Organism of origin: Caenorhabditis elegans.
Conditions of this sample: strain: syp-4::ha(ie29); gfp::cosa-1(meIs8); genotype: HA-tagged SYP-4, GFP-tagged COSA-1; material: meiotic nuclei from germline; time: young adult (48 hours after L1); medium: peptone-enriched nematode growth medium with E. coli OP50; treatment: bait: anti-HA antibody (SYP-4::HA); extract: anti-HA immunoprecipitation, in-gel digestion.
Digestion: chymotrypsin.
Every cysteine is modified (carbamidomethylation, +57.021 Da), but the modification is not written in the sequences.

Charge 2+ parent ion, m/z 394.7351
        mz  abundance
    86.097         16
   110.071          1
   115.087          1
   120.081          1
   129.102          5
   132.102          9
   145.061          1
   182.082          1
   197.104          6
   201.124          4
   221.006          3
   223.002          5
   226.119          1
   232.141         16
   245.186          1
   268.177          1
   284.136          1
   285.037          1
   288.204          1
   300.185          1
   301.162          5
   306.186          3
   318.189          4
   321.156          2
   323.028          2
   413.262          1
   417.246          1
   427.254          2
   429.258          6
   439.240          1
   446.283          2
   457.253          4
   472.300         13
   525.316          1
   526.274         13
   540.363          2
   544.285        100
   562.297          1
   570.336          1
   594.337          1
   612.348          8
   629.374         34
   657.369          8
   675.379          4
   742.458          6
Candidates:
1. SGRKDIL, 99%
Monoisotopic mass: 787.4552 Da
Ions assigned: 86.10 is Imm-L/I; 132.10 is y1; 145.06 is b2; 245.19 is y2; 284.14 is b3-NH3; 301.16 is b3; 429.26 is b4; 457.25 is internal GRKD; 526.27 is b5-H2O; 544.29 is b5; 629.37 is a6; 657.37 is b6